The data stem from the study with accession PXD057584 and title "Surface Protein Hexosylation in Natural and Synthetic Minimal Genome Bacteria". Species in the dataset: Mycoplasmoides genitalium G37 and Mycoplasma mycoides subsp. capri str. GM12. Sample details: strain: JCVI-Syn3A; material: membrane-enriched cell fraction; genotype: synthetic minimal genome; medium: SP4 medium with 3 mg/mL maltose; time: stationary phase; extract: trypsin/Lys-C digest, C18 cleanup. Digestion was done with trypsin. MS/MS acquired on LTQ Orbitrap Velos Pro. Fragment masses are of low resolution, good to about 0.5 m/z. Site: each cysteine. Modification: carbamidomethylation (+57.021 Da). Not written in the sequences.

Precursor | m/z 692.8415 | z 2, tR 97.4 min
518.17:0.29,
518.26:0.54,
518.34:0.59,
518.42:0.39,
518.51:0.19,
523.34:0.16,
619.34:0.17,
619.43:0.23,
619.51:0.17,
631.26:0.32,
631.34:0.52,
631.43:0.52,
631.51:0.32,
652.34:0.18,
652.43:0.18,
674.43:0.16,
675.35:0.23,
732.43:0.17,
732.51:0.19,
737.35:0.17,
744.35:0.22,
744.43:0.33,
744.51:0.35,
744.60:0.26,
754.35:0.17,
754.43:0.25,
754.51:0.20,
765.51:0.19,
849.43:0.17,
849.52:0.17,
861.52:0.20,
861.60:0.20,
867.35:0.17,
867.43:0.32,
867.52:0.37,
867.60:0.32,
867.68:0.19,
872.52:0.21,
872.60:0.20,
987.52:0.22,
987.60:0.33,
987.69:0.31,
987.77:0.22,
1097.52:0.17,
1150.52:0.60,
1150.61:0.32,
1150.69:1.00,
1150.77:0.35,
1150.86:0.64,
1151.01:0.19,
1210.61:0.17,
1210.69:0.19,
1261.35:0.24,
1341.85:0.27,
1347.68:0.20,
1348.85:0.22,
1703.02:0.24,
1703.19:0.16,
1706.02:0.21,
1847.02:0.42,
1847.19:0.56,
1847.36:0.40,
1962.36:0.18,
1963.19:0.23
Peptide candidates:
1. SFYDQLIDDIR (probable, 90%)
Modifications: none
Elemental formula: C62H93N15O21
Share of listed intensity explained: 24%
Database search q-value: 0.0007
Measured neutral mass: 1383.668 Da
Fragment annotation:
518.17:0.29 ?,
518.26:0.54 ?,
518.34:0.59 y(4),
518.42:0.39 ?,
518.51:0.19 ?,
523.34:0.16 ?,
619.34:0.17 ?,
619.43:0.23 ?,
619.51:0.17 ?,
631.26:0.32 ?,
631.34:0.52 ?,
631.43:0.52 y(5),
631.51:0.32 ?,
652.34:0.18 ?,
652.43:0.18 ?,
674.43:0.16 ?,
675.35:0.23 ?,
732.43:0.17 ?,
732.51:0.19 ?,
737.35:0.17 b(6)-17,
744.35:0.22 ?,
744.43:0.33 ?,
744.51:0.35 y(6),
744.60:0.26 ?,
754.35:0.17 ?,
754.43:0.25 b(6),
754.51:0.20 ?,
765.51:0.19 ?,
849.43:0.17 b(7)-18,
849.52:0.17 ?,
861.52:0.20 ?,
861.60:0.20 ?,
867.35:0.17 ?,
867.43:0.32 ?,
867.52:0.37 b(7),
867.60:0.32 ?,
867.68:0.19 ?,
872.52:0.21 y(7),
872.60:0.20 ?,
987.52:0.22 ?,
987.60:0.33 y(8),
987.69:0.31 ?,
987.77:0.22 ?,
1097.52:0.17 b(9),
1150.52:0.60 ?,
1150.61:0.32 ?,
1150.69:1.00 y(9),
1150.77:0.35 ?,
1150.86:0.64 ?,
1151.01:0.19 ?,
1210.61:0.17 ?,
1210.69:0.19 b(10),
1261.35:0.24 ?,
1341.85:0.27 ?,
1347.68:0.20 ?,
1348.85:0.22 ?,
1703.02:0.24 ?,
1703.19:0.16 ?,
1706.02:0.21 ?,
1847.02:0.42 ?,
1847.19:0.56 ?,
1847.36:0.40 ?,
1962.36:0.18 ?,
1963.19:0.23 ?